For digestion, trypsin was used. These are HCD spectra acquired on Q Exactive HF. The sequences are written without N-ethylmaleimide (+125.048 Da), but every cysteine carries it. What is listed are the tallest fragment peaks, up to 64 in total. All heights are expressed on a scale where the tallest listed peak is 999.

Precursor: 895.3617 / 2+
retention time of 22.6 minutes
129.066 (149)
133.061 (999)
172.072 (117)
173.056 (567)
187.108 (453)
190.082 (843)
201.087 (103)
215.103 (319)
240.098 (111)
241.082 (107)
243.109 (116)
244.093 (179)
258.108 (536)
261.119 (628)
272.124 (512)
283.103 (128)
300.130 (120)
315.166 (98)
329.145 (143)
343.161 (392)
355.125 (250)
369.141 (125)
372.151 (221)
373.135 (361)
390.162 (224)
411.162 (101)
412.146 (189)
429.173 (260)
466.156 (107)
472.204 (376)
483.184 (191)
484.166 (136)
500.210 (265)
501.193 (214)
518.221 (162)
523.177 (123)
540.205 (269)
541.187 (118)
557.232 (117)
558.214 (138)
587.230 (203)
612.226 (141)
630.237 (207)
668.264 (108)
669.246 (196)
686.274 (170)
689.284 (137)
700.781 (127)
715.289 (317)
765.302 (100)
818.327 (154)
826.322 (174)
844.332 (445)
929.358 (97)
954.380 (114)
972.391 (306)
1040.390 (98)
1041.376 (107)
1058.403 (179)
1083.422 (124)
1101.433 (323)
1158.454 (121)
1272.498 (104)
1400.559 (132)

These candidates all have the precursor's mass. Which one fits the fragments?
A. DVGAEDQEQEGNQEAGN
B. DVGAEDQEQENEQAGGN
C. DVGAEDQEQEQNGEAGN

Option A, DVGAEDQEQEGNQEAGN. Matched ions (b and y): 19 for A, 13 for B and 16 for C.

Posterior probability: 99%
Peak identities:
133.061: y1
190.082: y2
261.119: y3
173.056: y2-17
258.108: int QE
272.124: b3
187.108: a2
844.332: b8
343.161: b4
472.204: b5
373.135: y4-17
1101.433: b10
215.103: b2
715.289: b7
972.391: b9
500.210: y5-18
429.173: int QEGN
390.162: y4
372.151: y4-18
501.193: y5-17
587.230: b6
244.093: y3-17
1058.403: y10-17
826.322: b8-18
518.221: y5
818.327: y8
129.066: int GA
329.145: int QEA
689.284: y7
1400.559: b13
1083.422: b10-18
1158.454: b11
300.130: int GNQ
172.072: y2-18
243.109: y3-18
954.380: b9-18
240.098: int QE-18
1272.498: b12
201.087: int AE
315.166: a4
929.358: y9-17